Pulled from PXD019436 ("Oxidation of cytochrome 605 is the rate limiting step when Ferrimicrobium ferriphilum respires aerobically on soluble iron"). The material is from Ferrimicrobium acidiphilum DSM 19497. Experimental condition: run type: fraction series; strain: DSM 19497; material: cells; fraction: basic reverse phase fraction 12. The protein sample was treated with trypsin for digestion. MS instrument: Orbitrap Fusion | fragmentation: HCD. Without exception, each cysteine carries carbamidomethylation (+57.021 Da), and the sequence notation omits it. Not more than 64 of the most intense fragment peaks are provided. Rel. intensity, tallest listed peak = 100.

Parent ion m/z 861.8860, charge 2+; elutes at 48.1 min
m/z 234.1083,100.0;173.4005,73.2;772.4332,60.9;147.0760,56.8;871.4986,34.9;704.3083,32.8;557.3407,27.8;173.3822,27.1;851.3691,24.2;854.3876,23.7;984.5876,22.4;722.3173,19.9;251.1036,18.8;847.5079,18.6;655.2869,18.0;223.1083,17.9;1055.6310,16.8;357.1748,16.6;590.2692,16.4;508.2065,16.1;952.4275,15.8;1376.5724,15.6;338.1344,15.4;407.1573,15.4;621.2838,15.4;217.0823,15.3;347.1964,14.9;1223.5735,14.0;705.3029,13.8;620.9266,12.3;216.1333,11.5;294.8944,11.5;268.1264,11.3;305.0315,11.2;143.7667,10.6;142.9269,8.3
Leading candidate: SYSPTWFTYNELSQ, 99%
Modified residues: none | Chemical formula: C80H107N17O26 | Intensity explained: 51% | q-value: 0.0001 | Termini: one end was not made by the enzyme | Stretches of unproven order: S1-Y2, P4-W6, T8-Y9, N10-E11
Peak annotations: 147.08 y1, 234.11 y2, 347.20 y3, 590.27 y5, 854.39 y7, 251.10 b2, 338.13 b3, 722.32 b6, 1376.57 b11, 217.08 y2-NH3, 704.31 b6-H2O, 851.37 b7-H2O, 952.43 b8-H2O, 223.11 a2, 357.17 internal NEL, 407.16 internal YNE, 508.21 internal TYNE